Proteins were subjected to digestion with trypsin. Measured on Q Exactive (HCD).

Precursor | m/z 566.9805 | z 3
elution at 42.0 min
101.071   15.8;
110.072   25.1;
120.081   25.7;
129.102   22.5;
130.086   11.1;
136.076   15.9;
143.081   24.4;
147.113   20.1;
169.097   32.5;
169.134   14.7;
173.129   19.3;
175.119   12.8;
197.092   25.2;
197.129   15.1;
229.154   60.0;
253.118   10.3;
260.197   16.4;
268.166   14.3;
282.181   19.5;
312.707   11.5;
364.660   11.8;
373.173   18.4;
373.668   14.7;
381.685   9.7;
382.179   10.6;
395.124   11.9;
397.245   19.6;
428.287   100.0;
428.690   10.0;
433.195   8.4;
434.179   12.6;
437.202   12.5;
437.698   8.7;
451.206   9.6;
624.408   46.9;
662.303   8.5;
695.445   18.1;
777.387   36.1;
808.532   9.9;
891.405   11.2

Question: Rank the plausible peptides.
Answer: QAHNPNTQLAPVPALK
Match probability: 99%

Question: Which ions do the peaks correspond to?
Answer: a1 (101.071) | imm(H) (110.072) | y1-H2O (129.102) | y1-NH3 (130.086) | y1 (147.113) | internal-AP (169.097) | internal-PV-CO (169.134) | internal-PV (197.129) | y2 (260.197) | internal-APV (268.166) | internal-LAP (282.181) | y6(2+) (312.707) | b7-H2O(2+) (373.173) | b7-NH3(2+) (373.668) | b7(2+) (382.179) | y4 (428.287) | b4-H2O (433.195) | b4-NH3 (434.179) | b8-H2O(2+) (437.202) | b8-NH3(2+) (437.698) | b4 (451.206) | y6 (624.408) | b6 (662.303) | y7 (695.445) | y8 (808.532) | b8 (891.405)

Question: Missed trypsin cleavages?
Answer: Missed sites: 0.

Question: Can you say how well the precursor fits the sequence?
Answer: Error in ppm: -1.0 (calculated m/z 566.9810).

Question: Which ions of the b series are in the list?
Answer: b4, b6, b7 and b8.

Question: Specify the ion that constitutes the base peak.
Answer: What appears at m/z 428.287 is y4, namely the last 4 residues (PALK), charge 1+.